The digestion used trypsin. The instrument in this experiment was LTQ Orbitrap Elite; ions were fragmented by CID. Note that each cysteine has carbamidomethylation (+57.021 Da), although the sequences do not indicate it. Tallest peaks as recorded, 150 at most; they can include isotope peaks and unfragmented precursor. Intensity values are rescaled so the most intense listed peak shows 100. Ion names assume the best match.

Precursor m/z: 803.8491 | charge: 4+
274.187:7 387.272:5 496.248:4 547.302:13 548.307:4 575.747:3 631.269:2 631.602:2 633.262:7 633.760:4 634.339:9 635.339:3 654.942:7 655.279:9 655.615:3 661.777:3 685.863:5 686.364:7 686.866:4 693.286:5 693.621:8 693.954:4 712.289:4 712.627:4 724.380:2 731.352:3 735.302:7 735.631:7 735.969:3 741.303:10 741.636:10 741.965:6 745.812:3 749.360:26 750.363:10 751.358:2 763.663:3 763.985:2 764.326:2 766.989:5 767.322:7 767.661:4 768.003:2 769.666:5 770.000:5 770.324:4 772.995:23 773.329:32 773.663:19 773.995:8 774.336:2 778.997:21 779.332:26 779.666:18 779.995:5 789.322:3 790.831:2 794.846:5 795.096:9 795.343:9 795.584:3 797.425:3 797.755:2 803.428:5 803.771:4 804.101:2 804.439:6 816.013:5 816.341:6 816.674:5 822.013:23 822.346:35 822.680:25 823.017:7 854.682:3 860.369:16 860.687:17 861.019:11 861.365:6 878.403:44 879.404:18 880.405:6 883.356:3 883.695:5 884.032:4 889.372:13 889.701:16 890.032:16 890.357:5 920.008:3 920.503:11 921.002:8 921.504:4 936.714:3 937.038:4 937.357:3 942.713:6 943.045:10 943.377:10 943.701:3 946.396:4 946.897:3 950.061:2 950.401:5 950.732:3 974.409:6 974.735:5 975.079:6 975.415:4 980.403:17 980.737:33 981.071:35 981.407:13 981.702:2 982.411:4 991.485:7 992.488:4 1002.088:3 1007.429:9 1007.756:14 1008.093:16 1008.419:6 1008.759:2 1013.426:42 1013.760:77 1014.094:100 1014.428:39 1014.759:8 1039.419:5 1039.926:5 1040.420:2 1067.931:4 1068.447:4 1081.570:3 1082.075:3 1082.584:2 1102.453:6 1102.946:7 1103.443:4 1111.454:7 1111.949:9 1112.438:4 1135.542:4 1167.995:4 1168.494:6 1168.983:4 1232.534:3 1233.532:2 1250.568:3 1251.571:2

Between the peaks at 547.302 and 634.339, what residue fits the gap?
With a residue mass of 87.032, serine (S) matches the gap of 87.037.

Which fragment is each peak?
274.187 y2 +VR; 387.272 y3 +I; 547.302 y4 +C; 634.339 y5 +S; 749.360 y6 +D; 878.403 y7 +E; 991.485 y8 +L; 496.248 y8^2; 1135.542 y10 +GS; 1250.568 y11 +D; 575.747 b12^2; 633.262 b13^2 +N[+0.9840]; 661.777 b14^2 +G; 745.812 b16^2 +PA; 789.322 b17^2 +S; 946.396 b20^2 +GEQ; 631.269 b20^3; 654.942 b21^3 +A; 1039.419 b22^2 +D; 693.286 b22^3; 1067.931 b23^2 +G; 712.289 b23^3; 1111.454 b24^2 +S; 741.303 b24^3; 1167.995 b25^2 +L; 778.997 b25^3; 1232.534 b26^2 +E; 822.013 b26^3; 889.372 b28^3 +DS; 942.713 b29^3 +C; 980.403 b30^3 +I; 1013.426 b31^3 +V; 731.352 y6-18; 1102.453 b24-18^2; 548.307 y4 iso1; 631.602 b20^3 iso1; 633.760 b13^2 iso1; 635.339 y5 iso1; 655.279 b21^3 iso1; 655.615 b21^3 iso2; 693.621 b22^3 iso1; 693.954 b22^3 iso2; 712.627 b23^3 iso1; 741.636 b24^3 iso1; 741.965 b24^3 iso2; 750.363 y6 iso1; 779.332 b25^3 iso1; 779.666 b25^3 iso2; 779.995 b25^3 iso3; 822.346 b26^3 iso1; 822.680 b26^3 iso2; 823.017 b26^3 iso3; 879.404 y7 iso1; 880.405 y7 iso2; 889.701 b28^3 iso1; 890.032 b28^3 iso2; 943.045 b29^3 iso1; 943.377 b29^3 iso2; 946.897 b20^2 iso1; 980.737 b30^3 iso1; 981.071 b30^3 iso2; 981.407 b30^3 iso3; 992.488 y8 iso1; 1013.760 b31^3 iso1; 1014.094 b31^3 iso2; 1014.428 b31^3 iso3; 1039.926 b22^2 iso1; 1040.420 b22^2 iso2; 1102.946 b24-18^2 iso1; 1103.443 b24-18^2 iso2; 1111.949 b24^2 iso1; 1168.494 b25^2 iso1; 1251.571 y11 iso1

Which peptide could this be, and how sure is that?
GDGGRHPSDEAAN[+0.9840]GPASGEQADGSLEDSCIVR 98%